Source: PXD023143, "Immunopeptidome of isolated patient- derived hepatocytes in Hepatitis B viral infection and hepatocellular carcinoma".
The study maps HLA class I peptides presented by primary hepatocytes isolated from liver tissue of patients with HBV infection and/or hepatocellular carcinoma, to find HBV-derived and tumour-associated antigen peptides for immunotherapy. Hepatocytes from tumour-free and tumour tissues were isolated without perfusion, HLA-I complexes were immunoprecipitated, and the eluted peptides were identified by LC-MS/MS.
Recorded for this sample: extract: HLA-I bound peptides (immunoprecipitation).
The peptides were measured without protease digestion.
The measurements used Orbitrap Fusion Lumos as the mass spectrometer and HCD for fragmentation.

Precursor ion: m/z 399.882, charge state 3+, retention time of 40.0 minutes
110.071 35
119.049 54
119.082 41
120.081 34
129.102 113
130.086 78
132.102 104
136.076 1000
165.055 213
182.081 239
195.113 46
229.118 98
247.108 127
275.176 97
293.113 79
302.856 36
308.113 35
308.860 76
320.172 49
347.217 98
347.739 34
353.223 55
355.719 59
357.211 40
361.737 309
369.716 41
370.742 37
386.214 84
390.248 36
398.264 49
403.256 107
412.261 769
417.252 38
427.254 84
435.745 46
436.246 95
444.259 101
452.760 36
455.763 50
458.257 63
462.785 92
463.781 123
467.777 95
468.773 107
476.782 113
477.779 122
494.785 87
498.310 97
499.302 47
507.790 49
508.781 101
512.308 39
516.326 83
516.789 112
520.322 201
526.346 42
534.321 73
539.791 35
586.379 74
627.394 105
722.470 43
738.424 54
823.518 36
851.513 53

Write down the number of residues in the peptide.
It has 9 residues.

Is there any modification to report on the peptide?
Yes, the following: oxidation on M7.

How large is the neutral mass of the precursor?
It comes to 1196.624 Da, via (m/z − 1.00728) × 3.

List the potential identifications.
TQRLKIM[+15.9949]EY
ID confidence: 0.99

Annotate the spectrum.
{"immonium Y": 136.076, "y(1)": 182.081, "y(2)-18": 293.113, "b(6)-18^2": 361.737, "b(6)^2": 370.742, "b(3)": 386.214, "b(7)-17^2": 435.745, "b(7)^2": 444.259, "b(4)": 499.302, "b(8)^2": 508.781, "internal QRLK": 526.346, "y(8)-18^2": 539.791, "b(5)": 627.394, "b(6)-18": 722.470, "b(7)-64": 823.518}

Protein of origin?
V-type proton ATPase subunit E 1 (ATP6V1E1, P36543), residues 48 to 56 (not unique: other genes encoding it, 1).